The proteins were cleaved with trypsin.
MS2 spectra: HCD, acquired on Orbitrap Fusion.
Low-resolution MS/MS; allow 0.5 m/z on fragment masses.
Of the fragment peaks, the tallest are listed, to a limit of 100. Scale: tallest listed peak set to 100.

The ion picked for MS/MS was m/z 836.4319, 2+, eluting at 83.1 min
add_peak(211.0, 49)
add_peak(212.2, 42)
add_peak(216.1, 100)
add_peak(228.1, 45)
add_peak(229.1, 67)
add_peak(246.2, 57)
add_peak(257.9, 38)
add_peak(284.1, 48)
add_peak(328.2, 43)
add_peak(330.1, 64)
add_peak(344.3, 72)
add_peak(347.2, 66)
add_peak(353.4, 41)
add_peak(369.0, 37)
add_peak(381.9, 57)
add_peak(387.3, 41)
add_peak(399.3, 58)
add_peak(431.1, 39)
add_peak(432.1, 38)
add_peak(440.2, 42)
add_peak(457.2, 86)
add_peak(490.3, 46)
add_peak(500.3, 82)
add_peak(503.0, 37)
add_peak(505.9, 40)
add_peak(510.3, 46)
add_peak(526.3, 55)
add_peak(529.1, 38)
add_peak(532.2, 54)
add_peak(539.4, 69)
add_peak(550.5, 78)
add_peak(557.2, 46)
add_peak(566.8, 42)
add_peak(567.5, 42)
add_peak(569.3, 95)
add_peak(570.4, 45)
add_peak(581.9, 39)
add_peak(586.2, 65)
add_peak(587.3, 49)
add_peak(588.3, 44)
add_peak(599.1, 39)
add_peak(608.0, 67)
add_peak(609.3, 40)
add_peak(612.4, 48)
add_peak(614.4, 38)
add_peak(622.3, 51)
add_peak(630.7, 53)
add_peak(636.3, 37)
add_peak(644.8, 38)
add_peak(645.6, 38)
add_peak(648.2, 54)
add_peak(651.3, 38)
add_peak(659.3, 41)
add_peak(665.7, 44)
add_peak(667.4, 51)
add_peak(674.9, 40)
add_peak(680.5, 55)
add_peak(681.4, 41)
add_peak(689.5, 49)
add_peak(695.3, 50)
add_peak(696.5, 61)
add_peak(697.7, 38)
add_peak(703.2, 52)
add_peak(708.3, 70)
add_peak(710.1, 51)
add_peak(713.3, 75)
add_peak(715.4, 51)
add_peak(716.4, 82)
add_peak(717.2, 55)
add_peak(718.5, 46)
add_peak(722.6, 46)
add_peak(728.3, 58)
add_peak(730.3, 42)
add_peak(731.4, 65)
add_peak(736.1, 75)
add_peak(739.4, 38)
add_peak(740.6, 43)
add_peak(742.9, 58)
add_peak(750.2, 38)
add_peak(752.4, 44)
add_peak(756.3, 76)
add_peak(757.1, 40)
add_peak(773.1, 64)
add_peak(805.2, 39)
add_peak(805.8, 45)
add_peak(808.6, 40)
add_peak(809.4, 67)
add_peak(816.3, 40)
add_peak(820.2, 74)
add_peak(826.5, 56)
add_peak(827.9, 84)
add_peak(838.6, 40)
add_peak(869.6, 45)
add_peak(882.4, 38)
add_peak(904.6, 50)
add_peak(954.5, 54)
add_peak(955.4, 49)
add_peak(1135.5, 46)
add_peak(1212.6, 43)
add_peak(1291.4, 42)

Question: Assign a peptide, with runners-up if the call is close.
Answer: ASANLQQLEQEITNL
Est. probability: 99%
Also possible: none

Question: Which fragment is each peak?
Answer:
y2	246.2
y3	347.2
b5	457.2
b7	713.3
b8	826.5
b11	1212.6

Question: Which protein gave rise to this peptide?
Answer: Peptide chain release factor PrfB1, chloroplastic (PRFB1, Q9LVY0), residues 100 to 114; the same sequence is also encoded elsewhere (other genes: 3).